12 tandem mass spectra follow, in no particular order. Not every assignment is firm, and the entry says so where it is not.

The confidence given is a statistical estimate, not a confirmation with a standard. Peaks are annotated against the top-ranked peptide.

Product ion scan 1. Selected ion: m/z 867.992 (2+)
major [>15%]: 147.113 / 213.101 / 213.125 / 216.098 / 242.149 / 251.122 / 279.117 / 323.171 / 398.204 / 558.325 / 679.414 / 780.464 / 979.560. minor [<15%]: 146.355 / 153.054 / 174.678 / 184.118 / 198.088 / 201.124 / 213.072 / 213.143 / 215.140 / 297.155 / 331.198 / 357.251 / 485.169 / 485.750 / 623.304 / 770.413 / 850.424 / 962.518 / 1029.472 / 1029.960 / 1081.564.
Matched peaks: y1 at 147.11; y3 at 357.25; y6 at 679.41; y7 at 780.46; y9 at 979.56; b2 at 216.10; b2-H2O at 198.09; b3-H2O at 297.16; b4-H2O at 398.20; int. TV at 201.12; int. TL at 215.14; int. LQ at 242.15; int. PPQ at 323.17
Plausible peptides:
- NTVTLQVQATPPQPIK [strong]
Share of listed intensity explained: 52%; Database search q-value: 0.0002

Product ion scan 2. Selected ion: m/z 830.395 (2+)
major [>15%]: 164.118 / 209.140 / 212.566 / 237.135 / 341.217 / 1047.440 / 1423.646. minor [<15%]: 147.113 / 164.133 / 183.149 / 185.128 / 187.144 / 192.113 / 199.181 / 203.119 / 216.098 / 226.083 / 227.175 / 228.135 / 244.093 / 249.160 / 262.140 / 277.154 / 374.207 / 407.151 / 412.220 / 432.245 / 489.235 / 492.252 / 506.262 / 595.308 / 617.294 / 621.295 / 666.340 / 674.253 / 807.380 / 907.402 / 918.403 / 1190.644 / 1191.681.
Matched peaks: y1 at 147.11; y4 at 492.25; y5 at 621.30; y6 at 807.38; y11 at 1423.65; b2 at 237.14; y7-NH3 at 918.40; a2 at 209.14; int. DQ-CO at 216.10; int. DQ at 244.09; int. LY-CO at 249.16; int. LY at 277.15; int. PLY at 374.21; int. PLYD at 489.24; int. PLYDQ at 617.29
Plausible peptides:
- HVPLYDQWEDVMK [strong]
Share of listed intensity explained: 57%; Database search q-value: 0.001

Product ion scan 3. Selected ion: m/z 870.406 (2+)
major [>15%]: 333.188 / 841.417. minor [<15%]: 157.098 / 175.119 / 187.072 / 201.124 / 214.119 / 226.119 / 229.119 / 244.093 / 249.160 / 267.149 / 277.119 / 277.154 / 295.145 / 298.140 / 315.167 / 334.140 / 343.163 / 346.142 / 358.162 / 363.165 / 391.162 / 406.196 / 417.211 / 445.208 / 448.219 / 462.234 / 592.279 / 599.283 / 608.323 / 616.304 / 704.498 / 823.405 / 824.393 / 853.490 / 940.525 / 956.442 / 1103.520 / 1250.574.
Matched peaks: y1 at 175.12; y3 at 333.19; y4 at 448.22; y6 at 616.30; y8 at 841.42; y9 at 956.44; y10 at 1103.52; y11 at 1250.57; b2 at 157.10; b3 at 214.12; b4 at 343.16; y6-NH3 at 599.28; y8-H2O at 823.41; y8-NH3 at 824.39; a4 at 315.17; int. GE at 187.07; int. PQ at 226.12; int. GGE at 244.09; int. FF-CO at 267.15; int. EF at 277.12; int. FF at 295.15; int. GEF at 334.14; int. GGEF at 391.16
Plausible peptides:
- VGGEFFFDPQPADASR [very strong]
Share of listed intensity explained: 76%; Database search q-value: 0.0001

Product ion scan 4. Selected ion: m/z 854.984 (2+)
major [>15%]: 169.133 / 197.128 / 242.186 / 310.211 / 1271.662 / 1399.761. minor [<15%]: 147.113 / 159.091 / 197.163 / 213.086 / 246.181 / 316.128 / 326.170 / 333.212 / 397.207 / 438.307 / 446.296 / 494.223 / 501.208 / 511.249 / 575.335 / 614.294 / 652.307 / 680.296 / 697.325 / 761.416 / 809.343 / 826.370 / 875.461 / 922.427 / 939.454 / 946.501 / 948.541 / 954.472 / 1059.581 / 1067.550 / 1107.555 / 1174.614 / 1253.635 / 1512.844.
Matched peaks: y10 at 1271.66; y11 at 1399.76; y12 at 1512.84; b2 at 197.13; b3 at 310.21; b4 at 438.31; y10-H2O at 1253.64; b9-NH3 at 1067.55; a2 at 169.13; int. IK at 242.19; imm. W at 159.09
Plausible peptides:
- VPIKWM[Oxidation]ALESILHR [weak]

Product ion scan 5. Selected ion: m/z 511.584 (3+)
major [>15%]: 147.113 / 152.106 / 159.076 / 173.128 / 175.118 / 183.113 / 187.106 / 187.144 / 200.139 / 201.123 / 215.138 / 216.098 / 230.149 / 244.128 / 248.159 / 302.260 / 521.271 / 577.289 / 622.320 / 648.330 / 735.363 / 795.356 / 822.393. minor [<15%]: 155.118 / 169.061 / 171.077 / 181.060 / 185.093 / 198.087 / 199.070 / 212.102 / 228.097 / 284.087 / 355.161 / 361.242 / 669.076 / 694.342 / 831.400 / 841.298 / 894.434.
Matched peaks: y1 at 147.11; y2 at 248.16; y3 at 361.24; y6 at 694.34; y7 at 831.40; b2 at 215.14; y2-H2O at 230.15; a2 at 187.14
Plausible peptides:
- LTNTASNHSMDLTK [strong]
Share of listed intensity explained: 16%; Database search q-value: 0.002

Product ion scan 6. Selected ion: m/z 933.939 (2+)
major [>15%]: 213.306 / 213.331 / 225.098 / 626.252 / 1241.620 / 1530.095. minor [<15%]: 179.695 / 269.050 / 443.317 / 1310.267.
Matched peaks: y13 at 1241.62; b2 at 225.10; b6 at 626.25
Plausible peptides:
- SHESNAPGSAGGQASEKPR [weak]

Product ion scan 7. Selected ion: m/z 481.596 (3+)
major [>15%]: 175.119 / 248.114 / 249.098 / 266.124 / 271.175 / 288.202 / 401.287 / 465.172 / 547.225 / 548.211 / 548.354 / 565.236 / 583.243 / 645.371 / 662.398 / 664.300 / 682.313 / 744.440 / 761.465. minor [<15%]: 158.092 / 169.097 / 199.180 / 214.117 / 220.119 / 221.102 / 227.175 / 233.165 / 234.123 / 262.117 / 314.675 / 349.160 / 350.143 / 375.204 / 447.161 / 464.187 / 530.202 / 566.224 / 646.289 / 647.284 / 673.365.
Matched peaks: y1 at 175.12; y2 at 288.20; y3 at 401.29; y4 at 548.35; y5 at 662.40; y6 at 761.47; b2 at 266.12; b5 at 583.24; b6 at 682.31; y1-NH3 at 158.09; y2-NH3 at 271.18; y5-NH3 at 645.37; y6-NH3 at 744.44; b2-H2O at 248.11; b2-NH3 at 249.10; b3-H2O at 349.16; b3-NH3 at 350.14; b4-H2O at 464.19; b4-NH3 at 465.17; b5-H2O at 565.24; b5-NH3 at 566.22; b6-H2O at 664.30; int. LI-CO at 199.18; int. VN at 214.12; int. LI at 227.18; int. NF-CO at 234.12; int. NF at 262.12; int. NFL at 375.20
Plausible peptides:
- QHTDTVVNFLIR [very strong]
Share of listed intensity explained: 81%; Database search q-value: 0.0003

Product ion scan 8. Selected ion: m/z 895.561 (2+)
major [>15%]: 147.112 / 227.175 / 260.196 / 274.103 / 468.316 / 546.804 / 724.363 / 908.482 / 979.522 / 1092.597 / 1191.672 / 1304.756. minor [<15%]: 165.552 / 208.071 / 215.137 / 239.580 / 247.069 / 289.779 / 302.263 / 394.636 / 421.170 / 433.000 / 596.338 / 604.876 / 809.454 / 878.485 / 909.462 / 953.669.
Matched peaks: y1 at 147.11; y2 at 260.20; y9 at 953.67; b2 at 215.14; b7 at 724.36; b9 at 908.48; b10 at 979.52; b11 at 1092.60; b11++ at 546.80; b12 at 1191.67; b12++ at 596.34; b13 at 1304.76; int. IL at 227.18; int. TGD at 274.10
Plausible peptides:
- LTGDLSHLAAIVILLLK [very strong]
Share of listed intensity explained: 78%; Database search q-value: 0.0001

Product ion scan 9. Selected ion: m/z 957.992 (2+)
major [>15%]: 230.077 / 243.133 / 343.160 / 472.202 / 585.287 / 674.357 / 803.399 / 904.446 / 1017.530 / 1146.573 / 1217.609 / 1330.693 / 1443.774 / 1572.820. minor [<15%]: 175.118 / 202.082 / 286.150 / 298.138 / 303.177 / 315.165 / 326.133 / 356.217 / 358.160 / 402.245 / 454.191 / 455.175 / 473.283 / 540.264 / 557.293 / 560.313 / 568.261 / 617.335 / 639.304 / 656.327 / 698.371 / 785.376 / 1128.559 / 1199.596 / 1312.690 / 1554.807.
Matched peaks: y1 at 175.12; y13 at 1443.77; y14 at 1572.82; b2 at 230.08; b3 at 343.16; b4 at 472.20; b14 at 1554.81; b3-NH3 at 326.13; b4-H2O at 454.19; b4-NH3 at 455.18; a2 at 202.08; a3 at 315.17; int. DLE at 358.16
Plausible peptides:
- NDLEM[Oxidation]GIKAARPEIADR [strong]
Share of listed intensity explained: 30%; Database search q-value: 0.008

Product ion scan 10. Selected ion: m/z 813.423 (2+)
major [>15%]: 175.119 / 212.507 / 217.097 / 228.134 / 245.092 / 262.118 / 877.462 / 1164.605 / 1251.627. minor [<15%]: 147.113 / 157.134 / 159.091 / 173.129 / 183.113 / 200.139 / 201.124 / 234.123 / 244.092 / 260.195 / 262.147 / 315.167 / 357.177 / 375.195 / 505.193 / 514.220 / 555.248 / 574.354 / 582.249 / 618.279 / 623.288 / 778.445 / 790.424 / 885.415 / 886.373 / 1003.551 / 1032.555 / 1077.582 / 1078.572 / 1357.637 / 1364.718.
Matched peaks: y1 at 147.11; y2 at 260.20; y5 at 574.35; y7 at 790.42; y8 at 877.46; y10 at 1077.58; y11 at 1164.61; y12 at 1251.63; y13 at 1364.72; b2 at 262.12; b3 at 375.20; b2-NH3 at 245.09; b6-H2O at 618.28; a2 at 234.12; int. LS-CO at 173.13; int. LS-H2O at 183.11; int. NL-CO at 200.14; int. LS at 201.12; int. NL at 228.13; int. EN at 244.09; int. NLS at 315.17
Plausible peptides:
- FNLSSSISSENSLIK [very strong]
Share of listed intensity explained: 63%; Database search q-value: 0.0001

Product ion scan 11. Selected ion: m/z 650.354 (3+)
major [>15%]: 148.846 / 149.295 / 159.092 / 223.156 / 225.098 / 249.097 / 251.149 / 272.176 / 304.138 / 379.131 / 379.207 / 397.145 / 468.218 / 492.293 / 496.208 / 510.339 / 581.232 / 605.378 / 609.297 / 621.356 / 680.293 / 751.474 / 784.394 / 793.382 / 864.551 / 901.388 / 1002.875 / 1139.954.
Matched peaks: y4 at 510.34; y6 at 751.47; y7 at 864.55; b6 at 581.23; b7 at 680.29; b8 at 793.38; b3-H2O at 304.14; int. LQH at 379.21; int. HSGD at 397.15; int. LLQH at 492.29
Plausible peptides:
- SPHSGDVLYELLQHILK [strong]
Share of listed intensity explained: 47%; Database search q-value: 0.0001

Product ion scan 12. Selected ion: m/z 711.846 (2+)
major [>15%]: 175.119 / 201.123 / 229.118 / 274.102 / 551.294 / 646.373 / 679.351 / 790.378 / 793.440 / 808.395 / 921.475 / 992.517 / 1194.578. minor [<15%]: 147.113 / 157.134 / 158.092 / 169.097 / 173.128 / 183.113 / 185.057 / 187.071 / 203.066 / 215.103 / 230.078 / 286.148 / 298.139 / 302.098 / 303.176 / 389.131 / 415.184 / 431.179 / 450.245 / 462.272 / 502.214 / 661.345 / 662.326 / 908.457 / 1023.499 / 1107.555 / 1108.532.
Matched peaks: y1 at 175.12; y2 at 303.18; y3 at 450.25; y4 at 551.29; y5 at 679.35; y6 at 808.40; y7 at 921.48; y8 at 992.52; y9 at 1107.56; y10 at 1194.58; b2 at 229.12; b4 at 431.18; b5 at 502.21; y1-NH3 at 158.09; y2-NH3 at 286.15; y5-H2O at 661.35; y5-NH3 at 662.33; y6-H2O at 790.38; b3-H2O at 298.14; a2 at 201.12; int. SD-H2O at 185.06; int. DA at 187.07; int. SD at 203.07; int. SDA at 274.10
Plausible peptides:
- DLSDAIEQTFQR [very strong]
Share of listed intensity explained: 79%; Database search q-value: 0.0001

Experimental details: Taxonomy: Homo sapiens. Proteins were proteolysed with trypsin. Mass spectrometer used: Q Exactive HF. Multiply charged fragments may be listed at their singly charged m/z, since the data were charge-deconvoluted.